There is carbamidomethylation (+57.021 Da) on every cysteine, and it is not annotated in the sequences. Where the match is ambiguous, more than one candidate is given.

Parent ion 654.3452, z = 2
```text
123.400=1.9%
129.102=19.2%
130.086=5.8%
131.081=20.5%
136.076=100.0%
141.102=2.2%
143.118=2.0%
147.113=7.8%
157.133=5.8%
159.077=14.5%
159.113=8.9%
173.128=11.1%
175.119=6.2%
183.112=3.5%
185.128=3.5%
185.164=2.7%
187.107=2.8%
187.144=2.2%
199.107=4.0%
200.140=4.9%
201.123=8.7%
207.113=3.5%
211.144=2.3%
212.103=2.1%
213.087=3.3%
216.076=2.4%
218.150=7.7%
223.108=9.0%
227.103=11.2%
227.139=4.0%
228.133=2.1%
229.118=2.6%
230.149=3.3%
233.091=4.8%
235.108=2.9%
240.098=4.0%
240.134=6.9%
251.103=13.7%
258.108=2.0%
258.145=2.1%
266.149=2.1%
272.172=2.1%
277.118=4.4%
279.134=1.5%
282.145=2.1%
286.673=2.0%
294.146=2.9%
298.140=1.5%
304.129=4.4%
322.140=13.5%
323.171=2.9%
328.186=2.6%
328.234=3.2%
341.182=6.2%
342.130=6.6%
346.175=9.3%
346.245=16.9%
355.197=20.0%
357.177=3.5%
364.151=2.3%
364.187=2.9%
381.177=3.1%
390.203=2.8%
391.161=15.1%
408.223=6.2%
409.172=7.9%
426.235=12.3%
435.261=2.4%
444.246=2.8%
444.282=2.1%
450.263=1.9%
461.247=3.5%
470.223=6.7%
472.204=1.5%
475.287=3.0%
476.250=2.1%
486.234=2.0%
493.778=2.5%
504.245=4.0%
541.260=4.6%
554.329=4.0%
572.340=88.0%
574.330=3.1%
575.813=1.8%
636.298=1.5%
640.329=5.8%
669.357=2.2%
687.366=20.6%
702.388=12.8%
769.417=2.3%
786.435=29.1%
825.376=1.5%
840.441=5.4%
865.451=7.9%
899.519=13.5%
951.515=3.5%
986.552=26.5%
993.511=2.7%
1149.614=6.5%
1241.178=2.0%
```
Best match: SAYSLVDPEKAK
Probability: 99%
Modifications: none | Precursor mass error: -0.8 ppm | Share of listed intensity explained: 76% | Protein match: Signal recognition particle subunit SRP72 (SRP72, O76094) | Position in protein: 489-500 | Protein's organism: Homo sapiens | Measured neutral mass: 1306.676 Da | Order not shown by the fragments: S1-A2
Marked peaks: 147.113 y1, 218.150 y2, 346.245 y3, 475.287 y4, 572.340 y5, 687.366 y6, 786.435 y7, 899.519 y8, 450.263 y8 2+, 986.552 y9, 493.778 y9 2+, 1149.614 y10, 159.077 b2, 322.140 b3, 409.172 b4, 129.102 y1-H2O, 130.086 y1-NH3, 200.140 y2-H2O, 201.123 y2-NH3, 328.234 y3-H2O, 554.329 y5-H2O, 669.357 y6-H2O, 304.129 b3-H2O, 391.161 b4-H2O, 504.245 b5-H2O, 131.081 a2, 294.146 a3, 381.177 a4, 199.107 int(PE-CO), 207.113 int(AY-CO), 213.087 int(DP), 223.108 int(YS-CO), 227.103 int(PE), 230.149 int(EK-CO), 233.091 int(YS-H2O), 235.108 int(AY), 240.134 int(EK-H2O), 251.103 int(YS), 258.145 int(EK), 328.186 int(LVD), 342.130 int(DPE), 346.175 int(YSL-H2O), 355.197 int(PEK), 364.187 int(YSL), 426.235 int(PEKA), 470.223 int(DPEK), 136.076 Imm-Y

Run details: In terms of species, the sample is from Homo sapiens. Conditions of this sample: clinical group: histologically normal; time: fetal; material: liver; extract: basic reversed-phase peptide fractionation; method: basic reversed-phase fractionation, LTQ Orbitrap Elite; fraction: 21. Frag. method: HCD.